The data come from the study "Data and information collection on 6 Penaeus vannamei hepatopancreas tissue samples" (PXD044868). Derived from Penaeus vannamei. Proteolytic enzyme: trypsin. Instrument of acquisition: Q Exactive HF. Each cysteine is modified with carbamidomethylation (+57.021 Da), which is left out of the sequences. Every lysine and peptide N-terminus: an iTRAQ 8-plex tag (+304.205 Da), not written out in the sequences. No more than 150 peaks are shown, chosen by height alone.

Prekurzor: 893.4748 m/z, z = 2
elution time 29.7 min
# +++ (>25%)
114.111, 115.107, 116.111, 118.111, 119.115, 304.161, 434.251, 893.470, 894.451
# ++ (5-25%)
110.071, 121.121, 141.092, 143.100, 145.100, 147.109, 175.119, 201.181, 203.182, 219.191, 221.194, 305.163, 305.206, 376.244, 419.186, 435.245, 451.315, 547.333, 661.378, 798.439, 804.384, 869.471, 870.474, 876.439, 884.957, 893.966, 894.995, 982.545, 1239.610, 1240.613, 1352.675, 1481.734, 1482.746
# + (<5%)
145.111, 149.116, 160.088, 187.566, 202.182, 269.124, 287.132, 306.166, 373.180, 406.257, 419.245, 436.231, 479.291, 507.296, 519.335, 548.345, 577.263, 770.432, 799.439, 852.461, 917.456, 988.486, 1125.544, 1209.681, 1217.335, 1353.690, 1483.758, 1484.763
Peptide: EINHAIAGVGTN(deam)ER, 0.99
Theoretical neutral mass: 1784.9324 Da | Explained intensity: 73% | Cleavages seen: 10 of 13 | From protein: Annexin (C7M84_020853, A0A3R7QA34) | Species: Penaeus vannamei | Order not shown by the fragments: A7-V9, G10-T11
Fragment ions:
ion	m/z
y_1	175.119
y_2	304.161
y_3	419.186
y_5	577.263
y_8	804.384
y_9	917.456
y_10	988.486
y_11	1125.544
y_12	1239.610
y_13	1352.675
b_1	434.251
b_2	547.333
b_3	661.378
b_4	798.439
b_5	869.471
b_6	982.545
b_9	1209.681
b_12	1482.746
y_2-NH3	287.132
b_5-NH3	852.461
a_1	406.257
a_2	519.335
parent-NH3^2	884.957
parent^2	893.470
imm. H	110.071
reporter	114.111
reporter	115.107
reporter	116.111
reporter	118.111
reporter	119.115
reporter	121.121
y_2 M+1	305.163
y_2 M+2	306.166
b_4 M+1	799.439
b_5 M+1	870.474
parent^2 M+1	893.966
y_12 M+1	1240.613
y_13 M+1	1353.690
b_12 M+1	1483.758
b_12 M+2	1484.763